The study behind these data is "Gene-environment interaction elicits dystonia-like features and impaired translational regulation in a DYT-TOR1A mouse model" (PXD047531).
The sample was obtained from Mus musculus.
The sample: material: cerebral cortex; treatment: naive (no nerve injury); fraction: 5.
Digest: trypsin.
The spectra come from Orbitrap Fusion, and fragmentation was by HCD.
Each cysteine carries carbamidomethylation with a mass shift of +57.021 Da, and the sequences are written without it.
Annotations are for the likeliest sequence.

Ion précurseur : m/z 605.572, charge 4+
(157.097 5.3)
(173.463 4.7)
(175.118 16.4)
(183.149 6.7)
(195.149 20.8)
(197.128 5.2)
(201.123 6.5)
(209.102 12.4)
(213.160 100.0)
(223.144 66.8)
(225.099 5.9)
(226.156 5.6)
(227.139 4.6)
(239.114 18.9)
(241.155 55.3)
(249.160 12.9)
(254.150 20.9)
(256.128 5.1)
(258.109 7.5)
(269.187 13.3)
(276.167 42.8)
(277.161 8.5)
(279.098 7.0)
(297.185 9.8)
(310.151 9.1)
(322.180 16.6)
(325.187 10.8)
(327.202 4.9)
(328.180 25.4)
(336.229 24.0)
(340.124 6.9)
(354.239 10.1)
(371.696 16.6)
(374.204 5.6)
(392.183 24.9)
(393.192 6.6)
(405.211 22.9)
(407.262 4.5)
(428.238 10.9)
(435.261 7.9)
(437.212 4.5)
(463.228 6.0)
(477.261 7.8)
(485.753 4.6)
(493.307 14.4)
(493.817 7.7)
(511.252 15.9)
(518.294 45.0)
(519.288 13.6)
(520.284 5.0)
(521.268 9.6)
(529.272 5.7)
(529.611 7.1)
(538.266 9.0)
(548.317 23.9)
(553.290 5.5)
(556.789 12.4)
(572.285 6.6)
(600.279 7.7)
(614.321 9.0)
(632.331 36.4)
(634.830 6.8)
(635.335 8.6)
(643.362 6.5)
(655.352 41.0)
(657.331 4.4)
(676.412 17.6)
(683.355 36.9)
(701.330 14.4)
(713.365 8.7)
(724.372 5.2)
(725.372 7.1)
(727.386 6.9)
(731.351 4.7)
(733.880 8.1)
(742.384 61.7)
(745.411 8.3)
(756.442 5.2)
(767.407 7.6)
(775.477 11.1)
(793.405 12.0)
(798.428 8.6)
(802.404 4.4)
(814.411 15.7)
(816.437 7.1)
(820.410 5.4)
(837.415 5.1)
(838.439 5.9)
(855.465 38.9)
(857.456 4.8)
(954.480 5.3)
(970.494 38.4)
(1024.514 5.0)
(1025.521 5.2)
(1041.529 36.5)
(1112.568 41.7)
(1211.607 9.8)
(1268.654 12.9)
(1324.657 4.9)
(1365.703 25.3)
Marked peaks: {"y1": 175.118, "y2": 276.167, "y3": 405.211, "y4": 518.294, "y5": 655.352, "y5 2+": 328.180, "y6": 742.384, "y6 2+": 371.696, "y7": 855.465, "y7 2+": 428.238, "y8": 970.494, "y8 2+": 485.753, "y9": 1041.529, "y9 2+": 521.268, "y10": 1112.568, "y10 2+": 556.789, "y12": 1268.654, "y12 2+": 634.830, "y13": 1365.703, "y13 2+": 683.355, "y14 2+": 733.880, "y15 2+": 802.404, "b2": 241.155, "b3": 354.239, "b5": 632.331, "b6": 745.411, "b7": 816.437, "b8 2+": 477.261, "y6-H2O": 724.372, "y7-NH3": 838.439, "y9-NH3": 1024.514, "y15-H2O 2+": 793.405, "b2-H2O": 223.144, "b3-H2O": 336.229, "b5-H2O": 614.321, "b7-H2O": 798.428, "a2": 213.160, "int GV": 157.097, "int LS": 201.123, "int AH": 209.102, "int SH": 225.099, "int HT": 239.114, "int PGV": 254.150, "int TPG": 256.128, "int AAD": 258.109, "int YD": 279.098, "int AHT": 310.151, "int PGVA": 325.187, "int LYD": 392.183, "int DIAH": 437.212, "int PGVAAD": 511.252, "y12 2+ iso1": 635.335, "y9-NH3 iso1": 1025.521}
Suggested sequence: [+26.0157]-LTLYDIAHTPGVAADLSHIETR (confidence 85%) / another sequence or form (confidence 15%)
Mods: an acetaldehyde adduct on the N-terminus
Explained intensity: 73%
Bonds covered: 18 of 21
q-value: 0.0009
Protein match: Malate dehydrogenase, mitochondrial (Mdh2, P08249)
Residues: 53-74
Measured neutral mass: 2418.259 Da
Order not shown by the fragments: L1-T2, Y4-D5, G11-V12